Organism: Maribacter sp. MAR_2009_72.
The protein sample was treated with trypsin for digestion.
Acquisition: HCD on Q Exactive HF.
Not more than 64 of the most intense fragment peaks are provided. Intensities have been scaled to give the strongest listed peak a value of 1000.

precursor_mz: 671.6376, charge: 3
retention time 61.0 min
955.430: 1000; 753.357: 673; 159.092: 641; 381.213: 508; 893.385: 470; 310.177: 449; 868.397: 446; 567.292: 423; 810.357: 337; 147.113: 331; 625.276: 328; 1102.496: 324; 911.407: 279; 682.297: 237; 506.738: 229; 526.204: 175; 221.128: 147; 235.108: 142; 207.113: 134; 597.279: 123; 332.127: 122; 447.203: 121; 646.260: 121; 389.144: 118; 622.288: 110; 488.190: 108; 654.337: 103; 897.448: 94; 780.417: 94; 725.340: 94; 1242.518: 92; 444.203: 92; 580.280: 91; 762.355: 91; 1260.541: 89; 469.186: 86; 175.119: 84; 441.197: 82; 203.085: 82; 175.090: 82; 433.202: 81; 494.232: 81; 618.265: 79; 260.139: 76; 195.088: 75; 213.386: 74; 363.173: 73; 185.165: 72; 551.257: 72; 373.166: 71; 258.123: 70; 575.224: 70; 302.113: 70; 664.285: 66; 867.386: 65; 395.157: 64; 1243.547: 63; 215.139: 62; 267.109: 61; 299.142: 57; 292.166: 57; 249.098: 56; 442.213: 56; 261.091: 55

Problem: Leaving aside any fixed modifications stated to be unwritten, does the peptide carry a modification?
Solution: Modifications to report: none.

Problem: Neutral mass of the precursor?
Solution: It comes to 2011.891 Da, via (m/z − 1.00728) × 3.

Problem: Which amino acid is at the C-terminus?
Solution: K = lysine.

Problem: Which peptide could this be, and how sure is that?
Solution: MAEHGVGAGTFSDWWAYK
Match probability: 99%
Could also be: n/a

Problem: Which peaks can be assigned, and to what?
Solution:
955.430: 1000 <y7>; 753.357: 673 <?>; 159.092: 641 <immonium W>; 381.213: 508 <y3>; 893.385: 470 <b10-H2O>; 310.177: 449 <y2>; 868.397: 446 <y6>; 567.292: 423 <y4>; 810.357: 337 <b9>; 147.113: 331 <y1>; 625.276: 328 <b6>; 1102.496: 324 <y8>; 911.407: 279 <b10>; 682.297: 237 <b7>; 506.738: 229 <?>; 526.204: 175 <b5>; 221.128: 147 <?>; 235.108: 142 <int(FS)>; 207.113: 134 <int(FS-CO)>; 597.279: 123 <a6>; 332.127: 122 <b3>; 447.203: 121 <b10-H2O^2>; 646.260: 121 <?>; 389.144: 118 <int(SDW)>; 622.288: 110 <?>; 488.190: 108 <int(DWW)>; 654.337: 103 <?>; 897.448: 94 <?>; 780.417: 94 <?>; 725.340: 94 <?>; 1242.518: 92 <b13-H2O>; 444.203: 92 <int(WWA)>; 580.280: 91 <?>; 762.355: 91 <?>; 1260.541: 89 <b13>; 469.186: 86 <b4>; 175.119: 84 <?>; 441.197: 82 <?>; 203.085: 82 <b2>; 175.090: 82 <a2>; 433.202: 81 <?>; 494.232: 81 <?>; 618.265: 79 <?>; 260.139: 76 <?>; 195.088: 75 <int(HG)>; 213.386: 74 <?>; 363.173: 73 <?>; 185.165: 72 <?>; 551.257: 72 <?>; 373.166: 71 <int(WW)>; 258.123: 70 <int(WA)>; 575.224: 70 <int(SDWW)>; 302.113: 70 <int(DW)>; 664.285: 66 <b7-H2O>; 867.386: 65 <?>; 395.157: 64 <?>; 1243.547: 63 <y10-NH3>; 215.139: 62 <?>; 267.109: 61 <int(EH)>; 299.142: 57 <?>; 292.166: 57 <y2-H2O>; 249.098: 56 <int(EH-H2O)>; 442.213: 56 <?>; 261.091: 55 <?>

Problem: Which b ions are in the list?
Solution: b2, b3, b4, b5, b6, b7, b9, b10 and b13.

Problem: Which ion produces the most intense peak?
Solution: That peak, m/z 955.430, is y7: the last 7 residues (SDWWAYK), charge 1+.

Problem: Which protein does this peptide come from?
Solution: Imidazolonepropionase (SAMN05192545_2036, A0ABY0UJE3, Maribacter dokdonensis), residues 812 to 829 (not unique: other genes encoding it, 2).